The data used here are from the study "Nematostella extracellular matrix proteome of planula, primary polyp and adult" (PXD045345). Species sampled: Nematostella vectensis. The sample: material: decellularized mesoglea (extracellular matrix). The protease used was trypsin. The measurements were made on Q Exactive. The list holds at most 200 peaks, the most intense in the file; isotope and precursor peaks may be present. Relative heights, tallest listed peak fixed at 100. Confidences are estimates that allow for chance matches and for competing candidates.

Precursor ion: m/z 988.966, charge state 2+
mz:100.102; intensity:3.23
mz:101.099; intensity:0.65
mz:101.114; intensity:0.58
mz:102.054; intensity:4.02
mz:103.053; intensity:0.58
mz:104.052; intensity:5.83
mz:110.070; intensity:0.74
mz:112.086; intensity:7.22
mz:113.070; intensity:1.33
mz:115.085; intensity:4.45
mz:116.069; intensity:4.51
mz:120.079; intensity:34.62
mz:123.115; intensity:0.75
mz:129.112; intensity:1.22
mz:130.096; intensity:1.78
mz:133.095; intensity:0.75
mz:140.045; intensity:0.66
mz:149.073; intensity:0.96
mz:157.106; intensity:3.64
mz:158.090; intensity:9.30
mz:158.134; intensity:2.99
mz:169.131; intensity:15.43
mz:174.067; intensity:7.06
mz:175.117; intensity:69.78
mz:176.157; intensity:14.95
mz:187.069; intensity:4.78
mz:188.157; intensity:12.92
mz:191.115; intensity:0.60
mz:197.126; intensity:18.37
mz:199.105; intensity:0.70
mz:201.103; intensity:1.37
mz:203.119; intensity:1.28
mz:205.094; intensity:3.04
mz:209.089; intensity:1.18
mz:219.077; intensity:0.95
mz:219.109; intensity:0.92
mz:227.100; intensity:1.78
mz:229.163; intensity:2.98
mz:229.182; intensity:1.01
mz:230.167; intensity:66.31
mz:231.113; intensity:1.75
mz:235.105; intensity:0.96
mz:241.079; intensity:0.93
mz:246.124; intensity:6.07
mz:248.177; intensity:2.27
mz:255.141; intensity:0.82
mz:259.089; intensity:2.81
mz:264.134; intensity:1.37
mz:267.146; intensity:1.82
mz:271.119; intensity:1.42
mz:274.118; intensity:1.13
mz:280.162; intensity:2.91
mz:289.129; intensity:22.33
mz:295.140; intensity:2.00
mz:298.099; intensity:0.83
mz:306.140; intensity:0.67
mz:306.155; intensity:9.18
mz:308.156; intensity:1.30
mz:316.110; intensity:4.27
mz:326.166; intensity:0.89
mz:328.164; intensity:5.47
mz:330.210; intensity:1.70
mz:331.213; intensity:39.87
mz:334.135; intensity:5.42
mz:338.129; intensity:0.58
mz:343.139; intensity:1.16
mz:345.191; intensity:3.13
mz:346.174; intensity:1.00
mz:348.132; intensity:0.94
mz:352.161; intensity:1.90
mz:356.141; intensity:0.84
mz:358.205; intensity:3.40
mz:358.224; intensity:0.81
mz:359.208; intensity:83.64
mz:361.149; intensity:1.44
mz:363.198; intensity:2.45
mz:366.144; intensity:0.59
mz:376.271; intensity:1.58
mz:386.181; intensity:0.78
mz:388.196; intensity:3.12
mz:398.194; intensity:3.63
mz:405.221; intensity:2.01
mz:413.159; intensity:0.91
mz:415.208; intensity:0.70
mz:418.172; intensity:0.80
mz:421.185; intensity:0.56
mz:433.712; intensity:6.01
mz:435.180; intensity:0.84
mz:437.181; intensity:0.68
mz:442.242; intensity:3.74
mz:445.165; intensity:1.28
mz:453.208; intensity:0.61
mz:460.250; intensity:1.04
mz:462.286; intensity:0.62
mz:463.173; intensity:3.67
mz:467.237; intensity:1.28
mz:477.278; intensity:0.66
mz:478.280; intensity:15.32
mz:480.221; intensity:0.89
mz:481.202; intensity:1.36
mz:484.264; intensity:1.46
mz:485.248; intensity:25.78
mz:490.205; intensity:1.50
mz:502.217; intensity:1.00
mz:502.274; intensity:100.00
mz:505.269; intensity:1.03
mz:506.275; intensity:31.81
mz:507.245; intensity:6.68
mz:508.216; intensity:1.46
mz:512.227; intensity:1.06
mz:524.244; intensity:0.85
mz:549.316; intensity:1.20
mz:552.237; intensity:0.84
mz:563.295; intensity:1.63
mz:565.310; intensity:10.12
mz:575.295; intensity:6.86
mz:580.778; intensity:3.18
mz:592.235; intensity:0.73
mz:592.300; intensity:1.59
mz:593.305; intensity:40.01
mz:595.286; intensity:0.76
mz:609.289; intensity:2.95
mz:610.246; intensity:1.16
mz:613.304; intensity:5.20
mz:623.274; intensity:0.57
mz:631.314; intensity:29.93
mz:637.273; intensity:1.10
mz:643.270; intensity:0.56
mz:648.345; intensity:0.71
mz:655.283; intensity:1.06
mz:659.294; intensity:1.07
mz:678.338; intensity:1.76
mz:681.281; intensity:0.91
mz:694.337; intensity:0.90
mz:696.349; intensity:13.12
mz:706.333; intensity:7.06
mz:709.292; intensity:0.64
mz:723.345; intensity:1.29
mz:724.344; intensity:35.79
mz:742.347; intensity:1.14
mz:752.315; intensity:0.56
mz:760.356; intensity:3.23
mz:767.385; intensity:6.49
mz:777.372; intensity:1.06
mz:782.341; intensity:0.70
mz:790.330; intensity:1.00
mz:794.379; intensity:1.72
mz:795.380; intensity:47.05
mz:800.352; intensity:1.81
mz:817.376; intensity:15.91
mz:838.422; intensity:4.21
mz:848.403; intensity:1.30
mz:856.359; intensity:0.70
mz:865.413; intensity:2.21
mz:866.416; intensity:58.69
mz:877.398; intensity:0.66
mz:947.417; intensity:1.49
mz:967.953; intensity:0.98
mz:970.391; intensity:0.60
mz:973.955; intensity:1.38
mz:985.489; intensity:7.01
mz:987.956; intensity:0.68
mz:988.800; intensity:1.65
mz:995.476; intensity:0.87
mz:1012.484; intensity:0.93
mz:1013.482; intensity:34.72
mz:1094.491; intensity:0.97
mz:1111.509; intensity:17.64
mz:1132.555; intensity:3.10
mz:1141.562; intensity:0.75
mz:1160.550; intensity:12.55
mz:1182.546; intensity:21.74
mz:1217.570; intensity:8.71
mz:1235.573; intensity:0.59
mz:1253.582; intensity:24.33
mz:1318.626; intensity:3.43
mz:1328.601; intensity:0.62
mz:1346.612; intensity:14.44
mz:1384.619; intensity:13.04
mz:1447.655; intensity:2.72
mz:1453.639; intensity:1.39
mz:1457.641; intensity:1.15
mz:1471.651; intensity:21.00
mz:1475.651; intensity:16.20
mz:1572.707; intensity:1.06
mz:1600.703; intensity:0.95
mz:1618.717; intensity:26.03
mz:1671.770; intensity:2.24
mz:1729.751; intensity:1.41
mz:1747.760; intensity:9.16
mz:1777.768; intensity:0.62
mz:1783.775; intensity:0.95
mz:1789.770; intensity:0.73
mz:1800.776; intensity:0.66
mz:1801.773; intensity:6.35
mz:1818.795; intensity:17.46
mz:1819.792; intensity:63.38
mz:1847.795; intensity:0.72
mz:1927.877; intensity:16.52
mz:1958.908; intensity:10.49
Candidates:
1. (tmt)-EFSMAAFFGEEPVMR, 99%
Calculated mass: 1975.9375 Da
Bond coverage: 14 of 14
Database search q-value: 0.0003
Residues the ladder does not order: none
What each peak is: 502.274 y(4), 359.208 b(1), 175.117 y(1), 230.167 intact tag, 866.416 b(6), 795.380 b(5), 593.305 b(3), 331.213 a(1), 724.344 b(4), 1013.482 b(7), 120.079 immonium F, 506.275 b(2), 631.314 y(5), 1618.717 y(14), 485.248 y(4)-NH3, 1253.582 y(11), 289.129 y(2)-NH3, 1182.546 y(10), 1471.651 y(13), 197.126 internal-PV, 1111.509 y(9), 1475.651 b(11), 817.376 y(7), 169.131 internal-PV-CO, 478.280 a(2), 1346.612 b(10), 696.349 a(4), 1384.619 y(12), 1160.550 b(8), 565.310 a(3), 158.090 y(1)-NH3, 306.155 y(2), 1217.570 b(9), 112.086 immonium R-NH3, 706.333 b(4)-H2O, 985.489 a(7), 575.295 b(3)-H2O, 767.385 a(5), 104.052 immonium M, 328.164 internal-PVM, 334.135 internal-FGE, 613.304 y(5)-H2O, 187.069 internal-GE, 316.110 internal-GEE, 838.422 a(6), 102.054 immonium E, 463.173 internal-FGEE, 157.106 y(1)-H2O, 760.356 y(6), 388.196 y(3)-NH3, 1132.555 a(8), 205.094 internal-FG, 259.089 internal-EE, 1447.655 a(11), 1671.770 b(13), 405.221 y(3), 295.140 internal-FF, 352.161 internal-FFG, 267.146 internal-FF-CO, 800.352 y(7)-NH3, 227.100 internal-EP, 231.113 internal-VM, 947.417 y(8)-NH3, 484.264 y(4)-H2O, 361.149 internal-SMAA, 1453.639 y(13)-H2O, 481.202 internal-FFGE, 848.403 b(6)-H2O, 308.156 internal-EPV-H2O, 203.119 internal-VM-CO, 129.112 immonium R, 209.089 internal-EP-H2O, 1457.641 b(11)-H2O, 742.347 y(6)-H2O, 274.118 internal-MAA, 1572.707 b(12), 777.372 b(5)-H2O, 1094.491 y(9)-NH3, 235.105 internal-FS, 219.077 internal-SM, 1600.703 y(14)-H2O, 348.132 internal-FSM-H2O, 241.079 internal-EE-H2O, 219.109 internal-AF, 413.159 internal-GEEP, 326.166 internal-EPV, 995.476 b(7)-H2O, 356.141 internal-EEP, 298.099 internal-GEE-H2O, 199.105 internal-EP-CO, 437.181 internal-FSMA, 1328.601 b(10)-H2O, 191.115 internal-AF-CO, 366.144 internal-FSM, 1235.573 y(11)-H2O, 338.129 internal-EEP-H2O, 421.185 internal-MAAF